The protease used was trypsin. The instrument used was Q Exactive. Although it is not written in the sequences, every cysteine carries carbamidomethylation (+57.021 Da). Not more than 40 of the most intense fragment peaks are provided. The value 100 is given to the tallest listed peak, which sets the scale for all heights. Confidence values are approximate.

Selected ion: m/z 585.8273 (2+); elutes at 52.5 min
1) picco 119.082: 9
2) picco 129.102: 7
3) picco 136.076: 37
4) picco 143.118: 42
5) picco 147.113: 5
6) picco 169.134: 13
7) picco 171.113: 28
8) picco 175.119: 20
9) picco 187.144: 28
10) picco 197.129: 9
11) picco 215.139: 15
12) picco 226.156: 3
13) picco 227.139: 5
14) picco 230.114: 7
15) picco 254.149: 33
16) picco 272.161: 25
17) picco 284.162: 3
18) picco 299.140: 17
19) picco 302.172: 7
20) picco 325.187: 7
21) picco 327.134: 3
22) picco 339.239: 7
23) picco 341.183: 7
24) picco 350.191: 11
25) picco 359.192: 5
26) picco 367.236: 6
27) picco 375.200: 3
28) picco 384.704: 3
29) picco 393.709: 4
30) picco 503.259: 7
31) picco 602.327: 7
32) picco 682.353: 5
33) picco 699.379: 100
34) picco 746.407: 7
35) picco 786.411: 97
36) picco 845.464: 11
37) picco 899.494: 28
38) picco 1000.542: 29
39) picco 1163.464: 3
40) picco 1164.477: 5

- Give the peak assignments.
  y(1) +R at 175.119, y(3) +AE at 375.200, y(4) +Q at 503.259, y(5) +V at 602.327, y(6) +P at 699.379, y(6)++ at 350.191, y(7) +S at 786.411, y(7)++ at 393.709, y(8) +L at 899.494, y(9) +T at 1000.542, b(2) +GI at 171.113, b(3) +T at 272.161, y(6)-NH3 at 682.353, y(7)-H2O++ at 384.704, b(3)-H2O at 254.149, b(4)-H2O at 367.236, a(2) at 143.118, internal PV-CO at 169.134, internal IT-CO at 187.144, internal PV at 197.129, internal IT at 215.139, internal SPV at 284.162, internal TLS at 302.172, internal PVQ at 325.187

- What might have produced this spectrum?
  GITLSPVQAER - 99%

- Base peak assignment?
  Ion: y(6). m/z: 699.379. Corresponds to the last 6 residues (PVQAER), charge 1+.

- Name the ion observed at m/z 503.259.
  What appears at m/z 503.259 is y(4), namely the last 4 residues (QAER), charge 1+.

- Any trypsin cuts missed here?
  No, none.

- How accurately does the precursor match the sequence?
  The calculated m/z comes out at 585.8275, for an error of -0.3 ppm.